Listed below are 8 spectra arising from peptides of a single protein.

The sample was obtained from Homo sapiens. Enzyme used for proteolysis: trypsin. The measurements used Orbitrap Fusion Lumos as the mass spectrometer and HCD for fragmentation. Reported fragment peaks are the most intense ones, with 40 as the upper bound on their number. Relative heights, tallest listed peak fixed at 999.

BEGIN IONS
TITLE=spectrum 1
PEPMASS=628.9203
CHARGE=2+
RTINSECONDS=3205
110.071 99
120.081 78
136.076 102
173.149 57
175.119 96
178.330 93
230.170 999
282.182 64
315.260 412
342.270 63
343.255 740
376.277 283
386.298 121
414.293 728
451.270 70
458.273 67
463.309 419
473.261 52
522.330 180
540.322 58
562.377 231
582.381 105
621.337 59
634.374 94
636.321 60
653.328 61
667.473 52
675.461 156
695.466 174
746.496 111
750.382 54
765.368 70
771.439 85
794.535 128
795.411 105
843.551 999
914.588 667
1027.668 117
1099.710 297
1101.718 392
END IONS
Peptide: (tmt)-IAPALVSK(tmt)
Certainty: 99%
Peaks accounted for: 230.170 = cleaved tag, 843.551 = y6, 343.255 = b1, 414.293 = b2, 914.588 = y7, 463.309 = y2, 315.260 = a1, 376.277 = y1, 562.377 = y3, 695.466 = b5, 675.461 = y4, 794.535 = b6, 386.298 = a2, 746.496 = y5, 582.381 = b4, 282.182 = int. PAL, 667.473 = a5

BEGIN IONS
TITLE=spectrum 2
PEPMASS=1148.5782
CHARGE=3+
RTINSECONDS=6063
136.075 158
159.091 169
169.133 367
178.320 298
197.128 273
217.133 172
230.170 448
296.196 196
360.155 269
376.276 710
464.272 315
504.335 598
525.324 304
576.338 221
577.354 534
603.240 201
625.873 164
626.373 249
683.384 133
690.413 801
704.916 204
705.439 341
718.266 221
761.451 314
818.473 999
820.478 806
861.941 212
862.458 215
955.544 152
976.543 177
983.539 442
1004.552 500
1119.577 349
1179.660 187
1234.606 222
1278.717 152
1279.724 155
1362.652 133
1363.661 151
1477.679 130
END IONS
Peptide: SFIK(tmt)DYPVVSIEDPFDQDDWGAWQK(tmt)
Certainty: 99%
Peaks accounted for: 818.473 = y5, 820.478 = b5, 690.413 = y3, 376.276 = y1, 504.335 = y2, 1004.552 = y6, 230.170 = cleaved tag, 983.539 = b6, 169.133 = int. PV-CO, 1119.577 = y7, 761.451 = y4, 197.128 = int. PV, 360.155 = int. DPF, 1234.606 = y8, 718.266 = int. PFDQDD, 603.240 = int. PFDQD, 296.196 = int. PVV, 1179.660 = b8, 159.091 = imm W, 136.075 = imm Y, 955.544 = a6, 1363.661 = y9 iso1, 683.384 = b10 2+, 1362.652 = y9, 1477.679 = y10

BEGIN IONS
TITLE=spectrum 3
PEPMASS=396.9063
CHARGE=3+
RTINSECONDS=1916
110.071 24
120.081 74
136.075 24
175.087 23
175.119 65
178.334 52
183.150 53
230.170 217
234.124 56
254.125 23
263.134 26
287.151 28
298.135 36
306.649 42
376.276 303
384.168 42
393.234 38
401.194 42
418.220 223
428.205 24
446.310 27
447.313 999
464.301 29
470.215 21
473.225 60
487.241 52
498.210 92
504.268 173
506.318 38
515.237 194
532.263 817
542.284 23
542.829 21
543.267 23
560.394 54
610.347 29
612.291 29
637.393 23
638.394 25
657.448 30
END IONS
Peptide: NFRNPLAK(tmt)
Certainty: 99%
Peaks accounted for: 447.313 = y2, 532.263 = b4, 376.276 = y1, 418.220 = b3, 230.170 = cleaved tag, 515.237 = b4-NH3, 504.268 = a4, 120.081 = imm F, 234.124 = a2, 560.394 = y3, 306.649 = b5-NH3 2+, 401.194 = b3-NH3, 657.448 = y4, 612.291 = b5-NH3, 464.301 = y6 2+

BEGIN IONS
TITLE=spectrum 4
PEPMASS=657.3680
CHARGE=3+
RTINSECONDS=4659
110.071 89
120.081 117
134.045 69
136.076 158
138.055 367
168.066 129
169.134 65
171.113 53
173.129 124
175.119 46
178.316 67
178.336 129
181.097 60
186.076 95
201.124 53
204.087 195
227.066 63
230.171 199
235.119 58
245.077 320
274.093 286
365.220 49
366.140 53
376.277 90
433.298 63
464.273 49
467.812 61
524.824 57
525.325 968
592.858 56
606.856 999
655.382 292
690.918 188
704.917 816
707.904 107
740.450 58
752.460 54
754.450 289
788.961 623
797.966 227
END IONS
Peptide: (tmt)-SFIK(tmt)DYPVVSIED
Certainty: 99%
Peaks accounted for: 606.856 = b6 2+, 525.325 = b5 2+, 704.917 = b8 2+, 788.961 = b10-H2O 2+, 245.077 = y2-H2O, 655.382 = b7 2+, 754.450 = b9 2+, 797.966 = b10 2+, 230.171 = cleaved tag, 136.076 = imm Y, 173.129 = int. SI-CO, 120.081 = imm F, 134.045 = y1, 467.812 = b4 2+, 201.124 = int. SI, 464.273 = b2

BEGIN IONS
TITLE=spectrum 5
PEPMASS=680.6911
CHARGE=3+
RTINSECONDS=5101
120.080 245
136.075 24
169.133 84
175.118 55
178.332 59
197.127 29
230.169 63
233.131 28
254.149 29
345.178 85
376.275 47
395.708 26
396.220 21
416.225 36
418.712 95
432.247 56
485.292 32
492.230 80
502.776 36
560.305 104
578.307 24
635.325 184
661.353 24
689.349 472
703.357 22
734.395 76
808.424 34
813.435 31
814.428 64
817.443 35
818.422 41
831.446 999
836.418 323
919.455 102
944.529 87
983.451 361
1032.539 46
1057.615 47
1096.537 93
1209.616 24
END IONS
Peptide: (tmt)-AMQEFM(ox)ILPVGAANFR
Certainty: 99%
Peaks accounted for: 831.446 = y8, 689.349 = b4, 983.451 = b6, 836.418 = b5, 120.080 = imm F, 635.325 = y6, 560.305 = b3, 919.455 = b6-CH4SO, 1096.537 = b7, 944.529 = y9, 169.133 = int. PV-CO, 734.395 = y7, 814.428 = y8-NH3, 230.169 = cleaved tag, 432.247 = b2, 175.118 = y1, 1057.615 = y10, 1032.539 = b7-CH4SO, 416.225 = y8 2+, 808.424 = a5, 197.127 = int. PV, 254.149 = int. PVG, 578.307 = y5, 661.353 = a4, 1209.616 = b8

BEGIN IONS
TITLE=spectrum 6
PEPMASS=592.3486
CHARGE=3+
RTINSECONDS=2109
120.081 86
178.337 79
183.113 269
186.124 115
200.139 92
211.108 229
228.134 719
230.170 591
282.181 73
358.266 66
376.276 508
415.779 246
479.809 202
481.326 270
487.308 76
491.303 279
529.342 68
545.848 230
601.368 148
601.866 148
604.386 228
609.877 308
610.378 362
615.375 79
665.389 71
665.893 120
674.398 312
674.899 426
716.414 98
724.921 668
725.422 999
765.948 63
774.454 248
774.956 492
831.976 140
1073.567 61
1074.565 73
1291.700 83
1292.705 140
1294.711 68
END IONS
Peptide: LNVTEQEK(tmt)IDK(tmt)
Certainty: 99%
Peaks accounted for: 725.422 = y8 2+ iso1, 228.134 = b2, 724.921 = y8 2+, 230.170 = cleaved tag, 376.276 = y1, 674.899 = y7 2+ iso1, 610.378 = y6 2+ iso1, 674.398 = y7 2+, 609.877 = y6 2+, 491.303 = y2, 481.326 = y4 2+, 774.454 = y9 2+, 545.848 = y5 2+, 211.108 = b2-NH3, 604.386 = y3, 601.866 = y6-NH3 2+ iso1, 601.368 = y6-NH3 2+, 716.414 = y8-NH3 2+, 200.139 = a2, 487.308 = int. EK(tmt), 665.389 = y7-H2O 2+, 358.266 = y1-H2O, 765.948 = y9-NH3 2+

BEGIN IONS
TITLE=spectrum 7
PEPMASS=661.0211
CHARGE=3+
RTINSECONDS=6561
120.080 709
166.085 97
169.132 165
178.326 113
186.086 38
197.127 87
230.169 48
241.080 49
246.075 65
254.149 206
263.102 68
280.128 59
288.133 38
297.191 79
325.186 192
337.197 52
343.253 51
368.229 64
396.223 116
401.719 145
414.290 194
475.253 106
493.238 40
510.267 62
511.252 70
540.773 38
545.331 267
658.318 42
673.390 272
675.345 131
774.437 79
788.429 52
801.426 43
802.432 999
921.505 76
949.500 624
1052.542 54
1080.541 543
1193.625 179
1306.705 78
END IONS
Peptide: (tmt)-LAMQEFMILPVGAANF
Certainty: 99%
Peaks accounted for: 802.432 = b5, 120.080 = imm F, 949.500 = b6, 1080.541 = b7, 673.390 = b4, 545.331 = b3, 254.149 = int. PVG, 414.290 = b2, 325.186 = int. PVGA, 1193.625 = b8, 169.132 = int. PV-CO, 675.345 = y7, 396.223 = int. PVGAA, 166.085 = y1, 197.127 = int. PV, 774.437 = a5, 1306.705 = b9, 921.505 = a6, 263.102 = y2-NH3, 510.267 = int. PVGAAN, 280.128 = y2, 1052.542 = a7, 788.429 = y8, 343.253 = b1, 230.169 = cleaved tag, 658.318 = y7-NH3, 186.086 = int. AN

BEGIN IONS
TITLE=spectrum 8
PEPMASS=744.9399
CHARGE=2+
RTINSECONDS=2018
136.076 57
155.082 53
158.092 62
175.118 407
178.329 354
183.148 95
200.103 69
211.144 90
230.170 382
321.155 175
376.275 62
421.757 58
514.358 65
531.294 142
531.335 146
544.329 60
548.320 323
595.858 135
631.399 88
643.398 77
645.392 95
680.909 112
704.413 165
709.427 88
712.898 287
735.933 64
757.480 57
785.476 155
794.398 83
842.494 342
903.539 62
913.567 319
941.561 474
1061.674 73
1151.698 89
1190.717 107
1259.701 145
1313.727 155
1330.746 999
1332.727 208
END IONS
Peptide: AGAVEK(tmt)GVPLYR
Certainty: 99%
Peaks accounted for: 941.561 = b8, 175.118 = y1, 230.170 = cleaved tag, 842.494 = b7, 548.320 = y4, 913.567 = a8, 321.155 = y2-NH3, 704.413 = y6, 785.476 = b6, 531.335 = y7 2+, 531.294 = y4-NH3, 595.858 = y8 2+, 680.909 = y10 2+, 1190.717 = y8, 183.148 = int. PL-CO, 645.392 = y9 2+, 211.144 = int. PL, 1151.698 = b10, 709.427 = y11 2+, 643.398 = int. VEK(tmt)G, 1061.674 = y7, 200.103 = b3, 514.358 = int. K(tmt)GV, 735.933 = prec-H2O 2+, 158.092 = y1-NH3, 544.329 = int. EK(tmt)G, 421.757 = b7 2+, 136.076 = imm Y, 757.480 = a6

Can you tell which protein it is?
Alpha-enolase (ENO1, P06733).

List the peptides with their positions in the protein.
IAPALVSK (73-80), LNVTEQEKIDK (82-92), AGAVEKGVPLYR (121-132), LAMQEFMILPVGAANF (163-178), AMQEFMILPVGAANFR (164-179), SFIKDYPVVSIED (282-294), SFIKDYPVVSIEDPFDQDDWGAWQK (282-306), NFRNPLAK (427-434).

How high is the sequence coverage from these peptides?
81/434 residues (19%).